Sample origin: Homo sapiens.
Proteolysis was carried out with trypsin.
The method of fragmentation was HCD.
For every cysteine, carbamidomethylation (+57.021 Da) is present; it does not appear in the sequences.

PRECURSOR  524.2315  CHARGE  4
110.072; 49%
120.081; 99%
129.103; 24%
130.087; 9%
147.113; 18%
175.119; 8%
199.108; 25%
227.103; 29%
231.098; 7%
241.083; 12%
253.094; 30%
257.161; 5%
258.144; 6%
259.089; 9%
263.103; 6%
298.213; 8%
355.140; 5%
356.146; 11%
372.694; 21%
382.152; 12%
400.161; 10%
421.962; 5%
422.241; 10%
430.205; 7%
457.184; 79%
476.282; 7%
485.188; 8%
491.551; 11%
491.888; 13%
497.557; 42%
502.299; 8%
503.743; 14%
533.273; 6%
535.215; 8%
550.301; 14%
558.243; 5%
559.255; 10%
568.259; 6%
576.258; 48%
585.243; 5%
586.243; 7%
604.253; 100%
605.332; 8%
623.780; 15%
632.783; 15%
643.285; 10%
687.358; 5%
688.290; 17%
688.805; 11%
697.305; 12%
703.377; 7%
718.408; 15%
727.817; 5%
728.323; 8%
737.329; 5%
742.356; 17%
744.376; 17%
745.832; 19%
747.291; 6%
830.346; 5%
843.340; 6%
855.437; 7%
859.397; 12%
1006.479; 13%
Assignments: b_5 at 604.25 | Imm-F at 120.08 | b_4 at 457.18 | Imm-H at 110.07 | a_5 at 576.26 | y_12^3 at 497.56 | b_2 at 253.09 | internal PE at 227.10 | internal PE-CO at 199.11 | y_1-H2O at 129.10 | y_6^2 at 372.69 | y_12^2 at 745.83 | y_1 at 147.11 | y_6 at 744.38 | y_10-H2O^2 at 623.78 | y_10^2 at 632.78 | y_8^2 at 503.74 | y_4 at 550.30 | y_8 at 1006.48 | y_11^2 at 697.31 | y_7 at 859.40 | b_3-H2O at 382.15 | internal PEE at 356.15 | y_9-H2O^2 at 559.26 | b_3 at 400.16 | y_3 at 422.24 | y_1-NH3 at 130.09 | internal PEEE at 485.19 | b_5-H2O at 586.24 | y_7^2 at 430.21 | y_2-NH3 at 258.14 | y_4-NH3 at 533.27 | internal DF at 263.10 | y_9^2 at 568.26 | y_5 at 687.36 | y_2-H2O at 257.16 | b_7 at 830.35
Possible peptides:
1) HDFGFPEEEFDGHQFQK	99%
Precursor mass error: +2.6 ppm
Backbone bonds with an ion: 14 of 16
Source protein: Interferon alpha-4 (IFNA4, P05014)
Position in protein: 57-73
Precursor neutral mass: 2092.897 Da